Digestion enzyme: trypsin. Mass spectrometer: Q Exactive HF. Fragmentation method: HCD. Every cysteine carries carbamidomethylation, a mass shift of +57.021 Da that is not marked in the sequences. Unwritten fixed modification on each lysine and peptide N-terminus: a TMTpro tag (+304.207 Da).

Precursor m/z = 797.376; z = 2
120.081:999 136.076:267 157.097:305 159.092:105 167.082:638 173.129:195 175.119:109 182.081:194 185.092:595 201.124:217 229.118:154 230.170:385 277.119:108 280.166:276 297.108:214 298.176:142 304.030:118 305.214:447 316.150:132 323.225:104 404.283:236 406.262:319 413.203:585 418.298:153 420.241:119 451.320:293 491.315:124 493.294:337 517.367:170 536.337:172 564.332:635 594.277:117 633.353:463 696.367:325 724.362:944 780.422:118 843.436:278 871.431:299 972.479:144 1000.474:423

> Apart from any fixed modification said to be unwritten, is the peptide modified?
No, there is none to report.

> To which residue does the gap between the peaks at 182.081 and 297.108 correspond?
The spacing comes out at 115.027. That corresponds to aspartate (D), residue mass 115.027.

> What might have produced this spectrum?
TSACFEPSLDY (99%)

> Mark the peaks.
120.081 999 imm(F)
136.076 267 imm(Y)
157.097 305 int(PS-CO)
159.092 105 ?
167.082 638 int(PS-H2O)
173.129 195 int(SL-CO)
175.119 109 ?
182.081 194 y1
185.092 595 int(PS)
201.124 217 int(SL)
229.118 154 int(LD)
230.170 385 ?
277.119 108 int(FE)
280.166 276 int(PSL-H2O)
297.108 214 y2
298.176 142 int(PSL)
304.030 118 ?
305.214 447 tag ion
316.150 132 int(SLD)
323.225 104 ?
404.283 236 ?
406.262 319 b1
413.203 585 int(PSLD)
418.298 153 ?
420.241 119 ?
451.320 293 ?
491.315 124 ?
493.294 337 b2
517.367 170 ?
536.337 172 a3
564.332 635 b3
594.277 117 y5
633.353 463 ?
696.367 325 a4
724.362 944 b4
780.422 118 ?
843.436 278 a5
871.431 299 b5
972.479 144 a6
1000.474 423 b6

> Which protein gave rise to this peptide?
Carbamoyl-phosphate synthase [ammonia], mitochondrial (Cps1, P07756), residues 758 to 768.

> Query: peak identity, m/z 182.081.
m/z 182.081 represents y1, namely the last residue (Y), charge 1+.

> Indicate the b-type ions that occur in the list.
b1, b2, b3, b4, b5 and b6.